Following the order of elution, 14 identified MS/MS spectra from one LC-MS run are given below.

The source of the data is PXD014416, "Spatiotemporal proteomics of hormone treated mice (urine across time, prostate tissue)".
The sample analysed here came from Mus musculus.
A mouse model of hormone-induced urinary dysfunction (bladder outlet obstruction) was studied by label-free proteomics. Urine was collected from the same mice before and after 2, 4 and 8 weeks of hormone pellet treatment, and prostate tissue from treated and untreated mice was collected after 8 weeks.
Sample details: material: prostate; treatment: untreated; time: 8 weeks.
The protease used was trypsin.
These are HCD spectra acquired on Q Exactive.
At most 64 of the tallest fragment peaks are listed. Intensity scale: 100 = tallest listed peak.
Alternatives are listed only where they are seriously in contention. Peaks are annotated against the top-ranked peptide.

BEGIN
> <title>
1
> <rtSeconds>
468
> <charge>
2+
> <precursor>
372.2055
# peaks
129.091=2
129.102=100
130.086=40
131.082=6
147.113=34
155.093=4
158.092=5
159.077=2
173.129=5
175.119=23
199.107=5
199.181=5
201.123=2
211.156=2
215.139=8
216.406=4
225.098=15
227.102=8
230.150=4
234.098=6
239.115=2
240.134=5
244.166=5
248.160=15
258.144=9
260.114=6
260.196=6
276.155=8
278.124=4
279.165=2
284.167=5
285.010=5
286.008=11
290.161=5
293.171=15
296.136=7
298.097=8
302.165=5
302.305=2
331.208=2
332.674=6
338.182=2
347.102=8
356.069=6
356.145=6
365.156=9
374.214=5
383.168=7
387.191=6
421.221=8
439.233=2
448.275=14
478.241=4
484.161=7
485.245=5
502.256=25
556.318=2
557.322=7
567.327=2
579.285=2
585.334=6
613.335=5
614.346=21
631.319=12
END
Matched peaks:
y1-H2O 129.102
y1-NH3 130.086
a2 131.082
y1 147.113
b2 159.077
y2-H2O 230.150
y2 248.160
b3-H2O 278.124
y5-H2O++ 284.167
y5++ 293.171
b3 296.136
int. HSL 338.182
b4-H2O 365.156
b4 383.168
int. THSL 439.233
y4 448.275
b5-H2O 478.241
y5-H2O 567.327
b6-H2O 579.285
y5 585.334
Proposed sequence: GTHSLTK
Estimated confidence: 99%
Could also be: none found
Calculated monoisotopic mass: 742.3974 Da | Backbone bonds with an ion: 5 of 6

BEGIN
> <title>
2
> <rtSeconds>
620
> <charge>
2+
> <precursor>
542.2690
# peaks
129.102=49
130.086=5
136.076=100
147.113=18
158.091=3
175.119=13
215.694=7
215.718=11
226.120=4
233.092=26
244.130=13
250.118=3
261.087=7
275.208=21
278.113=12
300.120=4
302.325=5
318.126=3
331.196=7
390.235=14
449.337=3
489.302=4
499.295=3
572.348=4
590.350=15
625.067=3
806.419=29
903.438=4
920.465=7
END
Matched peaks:
y1-H2O 129.102
y1-NH3 130.086
imm. Y 136.076
y1 147.113
int. DK 244.130
a2 250.118
b2-NH3 261.087
y2 275.208
b2 278.113
int. SET-H2O 300.120
int. SET 318.126
y3 390.235
y4 489.302
y5 590.350
y7 806.419
y8-NH3 903.438
y8 920.465
Proposed sequence: YNSETVDKK
Estimated confidence: 99%
Could also be: none found
Calculated monoisotopic mass: 1082.5244 Da | Backbone bonds with an ion: 7 of 8

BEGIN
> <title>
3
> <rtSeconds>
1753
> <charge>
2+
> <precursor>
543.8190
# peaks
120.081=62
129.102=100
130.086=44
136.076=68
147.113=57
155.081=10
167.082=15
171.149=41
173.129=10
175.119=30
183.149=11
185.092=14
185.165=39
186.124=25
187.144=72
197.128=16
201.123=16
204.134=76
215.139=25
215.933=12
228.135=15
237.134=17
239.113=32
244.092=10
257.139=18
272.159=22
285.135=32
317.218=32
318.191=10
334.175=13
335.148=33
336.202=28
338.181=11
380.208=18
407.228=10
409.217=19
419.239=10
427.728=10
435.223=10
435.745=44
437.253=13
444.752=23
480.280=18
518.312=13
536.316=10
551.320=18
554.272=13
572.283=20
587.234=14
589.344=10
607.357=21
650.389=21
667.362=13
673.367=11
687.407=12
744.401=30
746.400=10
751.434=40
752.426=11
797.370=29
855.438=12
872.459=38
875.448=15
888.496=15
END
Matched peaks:
y1-H2O 129.102
y1-NH3 130.086
imm. Y 136.076
y1 147.113
a2 171.149
y2-H2O 186.124
y2 204.134
int. TVA 272.159
y3 317.218
b3-H2O 318.191
int. VAY 334.175
b3 336.202
int. VHT 338.181
int. HTVA 409.217
b4-H2O 419.239
int. TVAY 435.223
y8-H2O++ 435.745
b4 437.253
y8++ 444.752
y4 480.280
b5-H2O 518.312
b5 536.316
y5 551.320
b6-H2O 589.344
b6 607.357
y6 650.389
y7 751.434
y8 888.496
Proposed sequence: VVHTVAYLGK
Estimated confidence: 99%
Could also be: none found
Calculated monoisotopic mass: 1085.6233 Da | Backbone bonds with an ion: 8 of 9

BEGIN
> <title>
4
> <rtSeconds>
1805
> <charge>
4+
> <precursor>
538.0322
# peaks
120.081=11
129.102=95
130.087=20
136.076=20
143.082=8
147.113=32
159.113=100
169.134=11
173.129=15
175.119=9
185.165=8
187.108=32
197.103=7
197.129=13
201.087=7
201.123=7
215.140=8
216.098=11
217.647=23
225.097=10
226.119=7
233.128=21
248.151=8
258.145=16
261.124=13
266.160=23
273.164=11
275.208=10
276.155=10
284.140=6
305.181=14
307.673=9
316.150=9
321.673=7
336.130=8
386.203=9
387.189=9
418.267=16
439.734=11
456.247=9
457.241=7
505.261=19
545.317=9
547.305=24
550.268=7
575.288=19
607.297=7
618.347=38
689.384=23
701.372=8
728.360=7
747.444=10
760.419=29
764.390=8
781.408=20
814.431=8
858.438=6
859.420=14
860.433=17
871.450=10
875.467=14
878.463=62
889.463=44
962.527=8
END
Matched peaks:
y1-H2O 129.102
y1-NH3 130.087
imm. Y 136.076
y1 147.113
b2-H2O 248.151
y2-H2O 258.145
b2 266.160
b5-H2O++ 273.164
y2 276.155
y3-H2O 386.203
y3-NH3 387.189
y7++ 439.734
int. TNQI 457.241
y4 505.261
b5-H2O 545.317
y10-H2O++ 607.297
y5 618.347
y12-NH3++ 728.360
y6 781.408
y7 878.463
Proposed sequence: HKPVTNQIESHPYLTQEK
Estimated confidence: 90%
Could also be: none found
Calculated monoisotopic mass: 2148.0964 Da | Backbone bonds with an ion: 7 of 17

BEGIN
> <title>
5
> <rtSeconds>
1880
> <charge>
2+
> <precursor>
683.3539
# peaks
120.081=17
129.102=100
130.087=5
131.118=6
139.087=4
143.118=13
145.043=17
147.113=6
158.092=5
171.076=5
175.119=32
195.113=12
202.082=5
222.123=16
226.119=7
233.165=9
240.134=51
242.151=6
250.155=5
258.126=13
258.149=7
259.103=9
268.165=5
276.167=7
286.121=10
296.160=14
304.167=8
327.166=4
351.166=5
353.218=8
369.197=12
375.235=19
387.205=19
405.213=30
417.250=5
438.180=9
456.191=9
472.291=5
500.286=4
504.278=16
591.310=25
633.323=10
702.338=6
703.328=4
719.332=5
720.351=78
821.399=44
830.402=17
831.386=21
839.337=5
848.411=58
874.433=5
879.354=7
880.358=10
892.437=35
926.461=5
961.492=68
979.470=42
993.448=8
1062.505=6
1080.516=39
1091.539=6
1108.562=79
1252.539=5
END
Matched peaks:
imm. F 120.081
y1-NH3 158.092
y1 175.119
b2-H2O 240.134
int. LQ 242.151
y3 375.235
b3-H2O 387.205
b3 405.213
b4-H2O 500.286
y4 504.278
y5 633.323
y6-H2O 702.338
y6-NH3 703.328
y6 720.351
y7-H2O 830.402
y7-NH3 831.386
y7 848.411
y8 961.492
y9-NH3 1091.539
y9 1108.562
Proposed sequence: EKFLQSEETVR
Estimated confidence: 99%
Could also be: none found
Calculated monoisotopic mass: 1364.6936 Da | Backbone bonds with an ion: 8 of 10

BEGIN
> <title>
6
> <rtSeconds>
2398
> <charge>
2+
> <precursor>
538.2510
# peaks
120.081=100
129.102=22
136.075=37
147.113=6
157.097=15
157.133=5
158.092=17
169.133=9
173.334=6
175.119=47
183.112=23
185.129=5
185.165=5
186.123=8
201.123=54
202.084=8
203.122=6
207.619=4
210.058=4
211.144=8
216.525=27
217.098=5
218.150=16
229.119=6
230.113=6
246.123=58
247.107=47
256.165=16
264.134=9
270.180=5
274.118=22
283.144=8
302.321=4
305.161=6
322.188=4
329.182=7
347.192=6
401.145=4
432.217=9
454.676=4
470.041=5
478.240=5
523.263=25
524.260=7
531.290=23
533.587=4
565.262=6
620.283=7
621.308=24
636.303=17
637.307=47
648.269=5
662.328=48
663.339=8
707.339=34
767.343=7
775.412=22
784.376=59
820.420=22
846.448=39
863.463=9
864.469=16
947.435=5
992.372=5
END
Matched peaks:
imm. F 120.081
imm. Y 136.075
y1-NH3 158.092
y1 175.119
a2 264.134
b2-H2O 274.118
y2-NH3 305.161
y2 322.188
y4 523.263
y5-NH3 620.283
y5 637.307
y6-NH3 767.343
y6 784.376
y7 947.435
Proposed sequence: QYFNSNFR
Estimated confidence: 99%
Could also be: none found
Calculated monoisotopic mass: 1074.4883 Da | Backbone bonds with an ion: 6 of 7
Likely interfering peptide: VGVLAASMEAK/2 at m/z 538.29, with y1 147.113, b2 157.097, y2 218.150, b3 256.165, y3 347.192, y5 565.262, y6 636.303, y7 707.339, y8 820.420

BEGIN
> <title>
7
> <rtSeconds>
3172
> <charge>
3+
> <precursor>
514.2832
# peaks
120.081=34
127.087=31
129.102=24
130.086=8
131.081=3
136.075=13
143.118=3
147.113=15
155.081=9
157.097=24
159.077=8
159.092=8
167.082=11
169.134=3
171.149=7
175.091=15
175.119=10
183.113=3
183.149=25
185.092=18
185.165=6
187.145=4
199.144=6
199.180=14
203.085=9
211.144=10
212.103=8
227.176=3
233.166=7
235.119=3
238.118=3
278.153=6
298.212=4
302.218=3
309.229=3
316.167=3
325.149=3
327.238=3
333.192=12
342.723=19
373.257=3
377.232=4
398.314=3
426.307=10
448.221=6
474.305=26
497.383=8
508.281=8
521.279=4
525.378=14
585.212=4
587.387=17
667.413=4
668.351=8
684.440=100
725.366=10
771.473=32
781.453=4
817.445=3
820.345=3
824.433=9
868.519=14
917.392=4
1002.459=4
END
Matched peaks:
y1-H2O 129.102
y1-NH3 130.086
y1 147.113
imm. W 159.092
b2-NH3 211.144
b3-H2O 309.229
y2-NH3 316.167
b3 327.238
y2 333.192
a4 398.314
b4 426.307
y3 448.221
a5 497.383
parent-H2O+++ 508.281
b5 525.378
y6 820.345
y7 917.392
Proposed sequence: KVVVVVPNEEDWK
Estimated confidence: 99%
Could also be: none found
Calculated monoisotopic mass: 1539.8297 Da | Backbone bonds with an ion: 8 of 12

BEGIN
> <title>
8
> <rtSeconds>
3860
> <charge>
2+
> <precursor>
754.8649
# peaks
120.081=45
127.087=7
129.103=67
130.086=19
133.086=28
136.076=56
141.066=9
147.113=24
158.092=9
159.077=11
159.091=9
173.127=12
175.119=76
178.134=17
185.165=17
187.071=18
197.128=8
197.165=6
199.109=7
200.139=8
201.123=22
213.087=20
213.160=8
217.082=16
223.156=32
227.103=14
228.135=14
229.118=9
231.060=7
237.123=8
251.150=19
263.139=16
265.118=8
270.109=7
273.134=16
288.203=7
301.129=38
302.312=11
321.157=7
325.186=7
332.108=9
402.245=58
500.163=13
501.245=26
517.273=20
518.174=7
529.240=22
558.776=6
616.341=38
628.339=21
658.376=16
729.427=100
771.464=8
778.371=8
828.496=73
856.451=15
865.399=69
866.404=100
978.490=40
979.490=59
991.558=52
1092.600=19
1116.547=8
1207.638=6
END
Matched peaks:
imm. Y 136.076
y1-NH3 158.092
a2 159.077
y1 175.119
b2 187.071
y2 288.203
int. DDT 332.108
y3 402.245
b5-H2O 500.163
y4 517.273
b5 518.174
y5 616.341
y6 729.427
y7 828.496
y8 991.558
y9 1092.600
y10 1207.638
Proposed sequence: ADDDTYVIVDNLR
Estimated confidence: 99%
Could also be: none found
Calculated monoisotopic mass: 1507.7155 Da | Backbone bonds with an ion: 11 of 12

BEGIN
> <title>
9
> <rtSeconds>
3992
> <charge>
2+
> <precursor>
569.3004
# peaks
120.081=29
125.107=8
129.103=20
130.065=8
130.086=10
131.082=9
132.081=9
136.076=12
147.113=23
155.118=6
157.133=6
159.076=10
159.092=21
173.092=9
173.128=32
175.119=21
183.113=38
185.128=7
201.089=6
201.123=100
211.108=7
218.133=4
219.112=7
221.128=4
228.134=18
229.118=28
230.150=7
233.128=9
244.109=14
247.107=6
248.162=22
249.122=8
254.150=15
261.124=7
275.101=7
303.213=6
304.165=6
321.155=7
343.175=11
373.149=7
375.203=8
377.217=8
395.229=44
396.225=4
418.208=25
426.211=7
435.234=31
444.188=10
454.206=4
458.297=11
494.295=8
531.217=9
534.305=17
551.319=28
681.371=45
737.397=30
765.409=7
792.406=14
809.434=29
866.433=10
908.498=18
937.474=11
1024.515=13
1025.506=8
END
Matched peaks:
imm. F 120.081
y1-H2O 129.103
y1-NH3 130.086
int. SA-CO 131.082
y1 147.113
int. SA 159.076
imm. W 159.092
int. AE-CO 173.092
a2 173.128
b2-H2O 183.113
int. AE 201.089
b2 201.123
int. FT-CO 221.128
y2-H2O 230.150
int. WG 244.109
y2 248.162
int. FT 249.122
b3-H2O 254.150
int. GVF 304.165
int. WGV 343.175
int. EWG 373.149
y3-H2O 377.217
y3 395.229
int. AEWG 444.188
y4 494.295
y5 551.319
y6 737.397
y7 866.433
y8 937.474
y9 1024.515
Proposed sequence: LSAEWGVFTK
Estimated confidence: 99%
Could also be: none found
Calculated monoisotopic mass: 1136.5866 Da | Backbone bonds with an ion: 9 of 9

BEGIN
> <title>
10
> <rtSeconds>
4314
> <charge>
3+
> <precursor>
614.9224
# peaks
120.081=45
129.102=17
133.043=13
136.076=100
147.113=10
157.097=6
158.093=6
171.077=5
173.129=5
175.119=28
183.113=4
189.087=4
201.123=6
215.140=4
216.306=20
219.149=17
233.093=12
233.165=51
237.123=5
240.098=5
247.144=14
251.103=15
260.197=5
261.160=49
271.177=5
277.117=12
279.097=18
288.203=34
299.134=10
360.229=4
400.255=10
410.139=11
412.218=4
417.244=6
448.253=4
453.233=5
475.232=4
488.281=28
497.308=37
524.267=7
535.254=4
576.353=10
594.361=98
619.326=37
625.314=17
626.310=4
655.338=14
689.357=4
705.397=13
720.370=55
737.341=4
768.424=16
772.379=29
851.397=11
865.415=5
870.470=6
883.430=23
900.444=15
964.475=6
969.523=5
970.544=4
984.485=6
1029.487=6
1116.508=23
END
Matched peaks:
imm. C(cam) 133.043
imm. Y 136.076
y1-NH3 158.093
y1 175.119
a2 251.103
y2-NH3 271.177
b2 279.097
y2 288.203
b3 410.139
y3 417.244
y4 488.281
y5 619.326
y6 720.370
y7-H2O 865.415
y7 883.430
y8 984.485
Proposed sequence: YDMMGTC[+57.0215]TYTMAELR
Estimated confidence: 99%
Could also be: none found
Calculated monoisotopic mass: 1841.7456 Da | Backbone bonds with an ion: 10 of 14
Likely interfering peptide: DLKPSNLLLNTTC[+57.0215]DLK/3 at m/z 615.66, with y1 147.113, y2 260.197, y4 535.254, b6 655.338, b7 768.424, y7 851.397, y8 964.475

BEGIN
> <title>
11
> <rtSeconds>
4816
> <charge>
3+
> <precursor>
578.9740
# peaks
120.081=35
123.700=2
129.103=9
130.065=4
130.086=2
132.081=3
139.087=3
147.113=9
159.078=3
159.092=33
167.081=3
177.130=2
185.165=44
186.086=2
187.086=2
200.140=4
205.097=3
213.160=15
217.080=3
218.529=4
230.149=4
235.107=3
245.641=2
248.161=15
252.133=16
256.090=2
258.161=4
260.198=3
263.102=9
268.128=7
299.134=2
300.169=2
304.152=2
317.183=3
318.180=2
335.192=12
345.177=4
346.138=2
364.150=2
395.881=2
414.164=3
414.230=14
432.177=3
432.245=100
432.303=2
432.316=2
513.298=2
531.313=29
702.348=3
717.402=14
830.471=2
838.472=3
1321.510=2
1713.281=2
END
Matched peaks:
imm. F 120.081
y1-H2O 129.103
y1-NH3 130.086
y1 147.113
int. TG 159.078
a2 185.165
int. AN 186.086
b2 213.160
int. DT 217.080
y2-H2O 230.149
int. FD-CO 235.107
y2 248.161
int. FD 263.102
int. LW 300.169
y3-H2O 317.183
y3 335.192
int. FDT-H2O 346.138
int. FDT 364.150
y4-H2O 414.230
y4 432.245
y5-H2O 513.298
y5 531.313
b7-H2O 702.348
y7 830.471
Proposed sequence: VIFDTGSANLWVPSTK
Estimated confidence: 99%
Could also be: none found
Calculated monoisotopic mass: 1733.8988 Da | Backbone bonds with an ion: 7 of 15

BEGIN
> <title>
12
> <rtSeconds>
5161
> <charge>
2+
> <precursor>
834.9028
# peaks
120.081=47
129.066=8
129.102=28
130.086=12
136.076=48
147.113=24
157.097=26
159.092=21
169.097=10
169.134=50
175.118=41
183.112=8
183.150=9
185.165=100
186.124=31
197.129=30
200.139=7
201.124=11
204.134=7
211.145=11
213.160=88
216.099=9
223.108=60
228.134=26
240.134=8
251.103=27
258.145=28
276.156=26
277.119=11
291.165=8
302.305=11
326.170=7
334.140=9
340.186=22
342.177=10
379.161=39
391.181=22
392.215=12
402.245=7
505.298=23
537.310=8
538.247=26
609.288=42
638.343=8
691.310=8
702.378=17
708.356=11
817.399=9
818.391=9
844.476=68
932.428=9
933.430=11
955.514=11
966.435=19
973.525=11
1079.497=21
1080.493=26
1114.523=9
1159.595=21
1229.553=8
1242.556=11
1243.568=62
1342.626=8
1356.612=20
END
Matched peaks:
y1-H2O 129.102
y1-NH3 130.086
imm. Y 136.076
y1 147.113
imm. W 159.092
y2-H2O 186.124
y2 204.134
a2 223.108
b2 251.103
y3 291.165
int. EPL 340.186
b3 379.161
y4 392.215
y5 505.298
y8 844.476
y9-H2O 955.514
y9 973.525
y10 1159.595
Proposed sequence: SYQMWEPLELTSGK
Estimated confidence: 99%
Could also be: none found
Calculated monoisotopic mass: 1667.7865 Da | Backbone bonds with an ion: 10 of 13
Likely interfering peptide: VLVGANFEEVAFDEK/2 at m/z 833.92, with b2 213.160, y2 276.156, y3 391.181, y4 538.247, y5 609.288, y6 708.356, y8 966.435

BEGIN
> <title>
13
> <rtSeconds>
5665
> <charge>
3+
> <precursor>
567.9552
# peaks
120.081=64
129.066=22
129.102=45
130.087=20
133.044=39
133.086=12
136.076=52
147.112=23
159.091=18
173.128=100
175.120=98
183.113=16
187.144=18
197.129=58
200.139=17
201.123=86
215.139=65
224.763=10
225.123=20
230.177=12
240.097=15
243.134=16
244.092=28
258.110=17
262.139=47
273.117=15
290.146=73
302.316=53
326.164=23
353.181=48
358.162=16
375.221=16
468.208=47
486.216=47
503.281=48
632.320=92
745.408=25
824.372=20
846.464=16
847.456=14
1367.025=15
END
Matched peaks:
y1-H2O 129.102
y1-NH3 130.087
y1 147.112
a2 215.139
b2-H2O 225.123
int. EGA-H2O 240.097
b2 243.134
int. EGA 258.110
y2 262.139
b3-H2O 353.181
int. DLE 358.162
y3 375.221
b4-H2O 468.208
b4 486.216
y5 503.281
y6 632.320
y7 745.408
y8 846.464
Proposed sequence: ELQDLEQTLEGALDK
Estimated confidence: 99%
Could also be: none found
Calculated monoisotopic mass: 1700.8469 Da | Backbone bonds with an ion: 9 of 14

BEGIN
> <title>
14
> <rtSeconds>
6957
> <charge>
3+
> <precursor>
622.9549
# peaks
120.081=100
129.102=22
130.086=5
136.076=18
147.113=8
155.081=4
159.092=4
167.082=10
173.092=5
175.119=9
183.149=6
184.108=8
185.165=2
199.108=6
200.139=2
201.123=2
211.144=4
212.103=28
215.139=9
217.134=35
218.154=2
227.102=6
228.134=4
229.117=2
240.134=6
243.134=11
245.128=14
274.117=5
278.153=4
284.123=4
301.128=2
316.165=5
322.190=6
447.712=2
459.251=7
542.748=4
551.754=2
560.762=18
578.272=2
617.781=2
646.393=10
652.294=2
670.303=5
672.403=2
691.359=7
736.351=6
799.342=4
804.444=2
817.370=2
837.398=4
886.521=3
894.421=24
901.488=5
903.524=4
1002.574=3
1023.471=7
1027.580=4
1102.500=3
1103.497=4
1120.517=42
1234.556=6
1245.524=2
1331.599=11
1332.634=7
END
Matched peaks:
imm. F 120.081
imm. Y 136.076
y1 175.119
int. PN-CO 184.108
int. PE-CO 199.108
int. PN 212.103
int. FP-CO 217.134
int. PE 227.102
int. FP 245.128
b3-H2O 274.117
int. PEG 284.123
int. YH 301.128
y2 322.190
y7++ 447.712
y3 459.251
y9-H2O++ 551.754
y9++ 560.762
y10++ 617.781
y5 736.351
y6 837.398
y7 894.421
y8 1023.471
y9-H2O 1102.500
y9-NH3 1103.497
y9 1120.517
y10 1234.556
y11 1331.599
Proposed sequence: GSFPFPNPEGTNYHFR
Estimated confidence: 99%
Could also be: none found
Calculated monoisotopic mass: 1865.8485 Da | Backbone bonds with an ion: 10 of 15